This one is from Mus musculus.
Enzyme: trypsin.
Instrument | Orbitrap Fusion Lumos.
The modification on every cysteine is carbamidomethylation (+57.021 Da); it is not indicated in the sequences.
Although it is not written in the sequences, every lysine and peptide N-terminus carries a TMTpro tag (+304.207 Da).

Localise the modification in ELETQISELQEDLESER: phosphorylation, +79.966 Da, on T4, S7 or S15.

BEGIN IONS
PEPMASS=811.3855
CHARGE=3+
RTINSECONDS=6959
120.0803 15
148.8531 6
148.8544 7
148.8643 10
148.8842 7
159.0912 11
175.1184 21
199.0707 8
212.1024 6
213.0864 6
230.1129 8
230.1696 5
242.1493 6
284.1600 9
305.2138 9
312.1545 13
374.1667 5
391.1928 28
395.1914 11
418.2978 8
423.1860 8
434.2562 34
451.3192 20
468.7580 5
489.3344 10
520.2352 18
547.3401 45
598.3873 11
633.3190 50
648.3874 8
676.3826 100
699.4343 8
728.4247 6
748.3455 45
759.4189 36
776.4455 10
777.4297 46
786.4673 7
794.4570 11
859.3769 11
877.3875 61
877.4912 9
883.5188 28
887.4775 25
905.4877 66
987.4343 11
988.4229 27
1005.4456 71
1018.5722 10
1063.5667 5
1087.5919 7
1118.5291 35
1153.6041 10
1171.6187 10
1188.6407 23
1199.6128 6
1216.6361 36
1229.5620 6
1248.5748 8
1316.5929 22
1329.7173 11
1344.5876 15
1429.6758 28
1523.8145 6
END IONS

S7, not T4, is consistent with b4 at 777.4297, b5 at 905.4877 and b6 at 1018.5722. S7 fits y5 at 633.3190, y7 at 877.3875 and y8 at 1005.4456; the alternative, S15, fails to. Result: site S7, ELETQIS[Phospho]ELQEDLESER.

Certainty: 99%
Fragment matches: 175.1184 (y1); 212.1024 (internal TQ-H2O); 230.1129 (internal TQ); 242.1493 (internal QI); 305.2138 (cleaved tag); 374.1667 (y3-NH3); 391.1928 (y3); 434.2562 (b1); 520.2352 (y4); 547.3401 (b2); 633.3190 (y5); 648.3874 (a3); 676.3826 (b3); 748.3455 (y6); 759.4189 (b4-H2O); 777.4297 (b4); 859.3769 (y7-H2O); 877.3875 (y7); 877.4912 (a5); 887.4775 (b5-H2O); 905.4877 (b5); 987.4343 (y8-H2O); 988.4229 (y8-NH3); 1005.4456 (y8); 1018.5722 (b6); 1087.5919 (b7-H3PO4); 1118.5291 (y9); 1216.6361 (b8-H3PO4); 1229.5620 (y10-H2O); 1316.5929 (y11-H3PO4); 1329.7173 (b9-H3PO4); 1429.6758 (y12-H3PO4)